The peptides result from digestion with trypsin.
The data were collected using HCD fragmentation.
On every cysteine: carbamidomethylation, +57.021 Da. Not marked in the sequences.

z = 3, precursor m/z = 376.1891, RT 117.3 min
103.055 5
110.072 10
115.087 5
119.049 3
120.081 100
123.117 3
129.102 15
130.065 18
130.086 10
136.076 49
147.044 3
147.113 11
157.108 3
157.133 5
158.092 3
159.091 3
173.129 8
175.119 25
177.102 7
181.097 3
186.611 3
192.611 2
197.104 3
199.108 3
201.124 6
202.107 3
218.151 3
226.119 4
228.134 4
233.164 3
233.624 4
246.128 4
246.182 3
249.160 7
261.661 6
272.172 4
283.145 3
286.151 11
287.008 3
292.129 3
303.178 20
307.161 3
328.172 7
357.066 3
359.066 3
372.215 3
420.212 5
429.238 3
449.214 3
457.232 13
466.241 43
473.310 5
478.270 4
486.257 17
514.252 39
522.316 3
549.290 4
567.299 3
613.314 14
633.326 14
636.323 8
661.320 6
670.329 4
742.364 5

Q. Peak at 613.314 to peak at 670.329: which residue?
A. The observed gap, 57.015, agrees with the residue mass of glycine (G), 57.021.

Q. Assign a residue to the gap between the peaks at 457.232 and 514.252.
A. The gap amounts to 57.020; the matching residue is glycine (G) at residue mass 57.021.

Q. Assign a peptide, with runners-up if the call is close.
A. RGWGGFYQR
Estimated confidence: 99%
Other contenders: none in contention

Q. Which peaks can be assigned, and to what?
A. 120.08 = F immonium | 136.08 = Y immonium | 157.11 = y1-H2O+ | 158.09 = y1-NH3+ | 159.09 = W immonium | 175.12 = y1+ | 197.10 = b2-NH3+ | 233.62 = y3++ | 286.15 = y2-NH3+ | 292.13 = int. YQ | 303.18 = y2+ | 307.16 = y4++ | 372.22 = a3+ | 429.24 = a4+ | 449.21 = y3-NH3+ | 457.23 = b4+ | 466.24 = y3+ | 486.26 = a5+ | 514.25 = b5+ | 613.31 = y4+ | 633.33 = a6+ | 661.32 = b6+ | 670.33 = y5+

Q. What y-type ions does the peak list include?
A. y1, y2, y3, y4 and y5.